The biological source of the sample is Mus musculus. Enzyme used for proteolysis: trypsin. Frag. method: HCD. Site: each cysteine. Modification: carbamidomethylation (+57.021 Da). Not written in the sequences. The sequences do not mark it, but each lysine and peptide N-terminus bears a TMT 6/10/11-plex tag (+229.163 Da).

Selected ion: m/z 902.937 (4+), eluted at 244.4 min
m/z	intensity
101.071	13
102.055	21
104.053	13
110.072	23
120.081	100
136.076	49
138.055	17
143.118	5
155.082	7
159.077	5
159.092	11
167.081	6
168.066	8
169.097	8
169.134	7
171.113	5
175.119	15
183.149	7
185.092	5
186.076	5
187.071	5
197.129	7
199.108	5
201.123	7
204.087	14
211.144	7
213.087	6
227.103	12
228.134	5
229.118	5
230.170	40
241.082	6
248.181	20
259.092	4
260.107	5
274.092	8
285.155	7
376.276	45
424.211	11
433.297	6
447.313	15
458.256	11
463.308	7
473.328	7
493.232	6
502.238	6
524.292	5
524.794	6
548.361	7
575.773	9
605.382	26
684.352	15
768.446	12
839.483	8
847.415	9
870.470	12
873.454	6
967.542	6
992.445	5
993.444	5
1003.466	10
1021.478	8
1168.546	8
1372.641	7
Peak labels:
  376.276 y(1) +K
  447.313 y(2) +A
  548.361 y(3) +T
  605.382 y(4) +G
  768.446 y(5) +Y
  839.483 y(6) +A
  967.542 y(8) +GA
  458.256 b(2) +NN
  684.352 b(4) +PE
  847.415 b(5) +Y
  1021.478 b(7) +SS
  1168.546 b(8) +F
  1372.641 b(10) +FG
  1003.466 b(7)-H2O
  159.077 int AS
  199.108 int PE-CO
  227.103 int PE
  260.107 int MGA
  102.055 Imm-E
  104.053 Imm-M
  120.081 Imm-F
  136.076 Imm-Y
  230.170 tag ion
Top hit: NNPEYSSFFGVMGASSAMVFSAMGAAYGTAK
Reliability: fairly high, 90%
Mods: only the fixed ones | Calculated mass: 3607.7191 Da | Neutral mass: 3607.719 Da